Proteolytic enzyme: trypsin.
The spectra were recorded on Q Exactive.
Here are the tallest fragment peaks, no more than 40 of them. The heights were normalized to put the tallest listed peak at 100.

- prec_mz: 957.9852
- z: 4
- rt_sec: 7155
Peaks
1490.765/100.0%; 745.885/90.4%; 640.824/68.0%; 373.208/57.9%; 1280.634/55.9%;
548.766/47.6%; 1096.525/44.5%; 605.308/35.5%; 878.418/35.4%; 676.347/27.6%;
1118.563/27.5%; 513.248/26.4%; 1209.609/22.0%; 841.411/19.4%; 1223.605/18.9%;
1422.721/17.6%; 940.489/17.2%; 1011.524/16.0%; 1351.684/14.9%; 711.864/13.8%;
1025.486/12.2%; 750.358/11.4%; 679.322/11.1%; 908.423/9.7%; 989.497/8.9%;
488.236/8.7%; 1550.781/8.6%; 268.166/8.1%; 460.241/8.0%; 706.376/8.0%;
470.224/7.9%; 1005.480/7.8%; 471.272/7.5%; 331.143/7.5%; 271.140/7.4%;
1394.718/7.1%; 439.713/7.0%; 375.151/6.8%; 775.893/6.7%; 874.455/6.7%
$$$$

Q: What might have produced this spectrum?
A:
  RMDLYAQFALAAAQMAVTESGIPIGPDAPHGYIPEK, probability 99%

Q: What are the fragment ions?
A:
373.208 y3
706.376 y6
940.489 y8
1011.524 y9
1223.605 y11
1490.765 y14
745.885 y14^2
874.455 y17^2
989.497 y19^2
679.322 b5
750.358 b6
878.418 b7
439.713 b7^2
1025.486 b8
513.248 b8^2
1096.525 b9
548.766 b9^2
1209.609 b10
605.308 b10^2
640.824 b11^2
1351.684 b12
676.347 b12^2
1422.721 b13
711.864 b13^2
1550.781 b14
775.893 b14^2
841.411 b15^2
1394.718 a13
268.166 internal GIP
271.140 internal AAQ
331.143 internal AQM
375.151 internal TESG